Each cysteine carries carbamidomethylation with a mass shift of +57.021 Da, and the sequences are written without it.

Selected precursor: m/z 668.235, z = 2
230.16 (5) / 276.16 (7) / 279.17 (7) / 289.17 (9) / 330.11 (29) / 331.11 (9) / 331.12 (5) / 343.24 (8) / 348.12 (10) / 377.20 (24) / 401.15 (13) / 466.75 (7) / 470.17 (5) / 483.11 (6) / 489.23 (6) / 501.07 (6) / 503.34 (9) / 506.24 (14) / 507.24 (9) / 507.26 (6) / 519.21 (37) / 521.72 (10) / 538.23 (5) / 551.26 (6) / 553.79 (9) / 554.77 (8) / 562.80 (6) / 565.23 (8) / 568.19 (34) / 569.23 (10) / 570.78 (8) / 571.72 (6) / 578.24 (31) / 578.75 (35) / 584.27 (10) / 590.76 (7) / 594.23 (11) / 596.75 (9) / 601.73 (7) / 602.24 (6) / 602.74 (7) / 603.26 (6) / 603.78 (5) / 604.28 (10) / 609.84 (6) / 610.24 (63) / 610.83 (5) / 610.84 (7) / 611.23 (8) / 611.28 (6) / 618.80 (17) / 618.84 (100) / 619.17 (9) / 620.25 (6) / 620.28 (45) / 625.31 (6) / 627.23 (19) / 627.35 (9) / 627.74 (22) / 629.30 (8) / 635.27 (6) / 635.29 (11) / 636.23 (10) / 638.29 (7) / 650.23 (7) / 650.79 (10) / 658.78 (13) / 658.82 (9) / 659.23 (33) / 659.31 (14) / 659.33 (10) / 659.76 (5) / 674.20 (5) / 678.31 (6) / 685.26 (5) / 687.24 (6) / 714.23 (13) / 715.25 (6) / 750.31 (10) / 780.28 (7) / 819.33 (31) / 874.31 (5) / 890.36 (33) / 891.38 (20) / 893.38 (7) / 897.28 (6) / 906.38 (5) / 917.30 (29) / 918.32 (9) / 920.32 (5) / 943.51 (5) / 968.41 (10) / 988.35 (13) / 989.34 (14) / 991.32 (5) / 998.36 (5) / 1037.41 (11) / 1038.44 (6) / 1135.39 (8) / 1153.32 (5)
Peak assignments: y2 (276.16) | b3-H2O (330.11) | b3 (348.12) | y3 (377.20) | b4-H2O (401.15) | y4 (506.24) | y9-H3PO4++ (519.21) | y9++ (568.19) | y5 (635.29) | precursor-H2O++ (659.23) | y6 (750.31) | y7-H3PO4 (819.33) | y8-H3PO4 (890.36) | y7 (917.30) | y8 (988.35) | y8 13C (989.34) | y9-H3PO4 (1037.41) | y9 (1135.39)
Putative peptide: EAM(ox)AS(ph)DEETEK
Confidence: firm, 99%
Modifications: oxidation on M3 and phosphorylation on S5
Formula: C48H79N12O28PS
Monoisotopic mass: 1334.4585 Da
Bonds covered: 8 of 10
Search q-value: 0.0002
From protein: Eukaryotic translation initiation factor 5B (EIF5B, O60841)
Taxon: Homo sapiens
Observed mass: 1334.455 Da

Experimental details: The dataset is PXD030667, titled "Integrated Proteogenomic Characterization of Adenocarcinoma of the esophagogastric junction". Sample from Homo sapiens. The digest was prepared with trypsin. Mass spectrometer used: autoflex.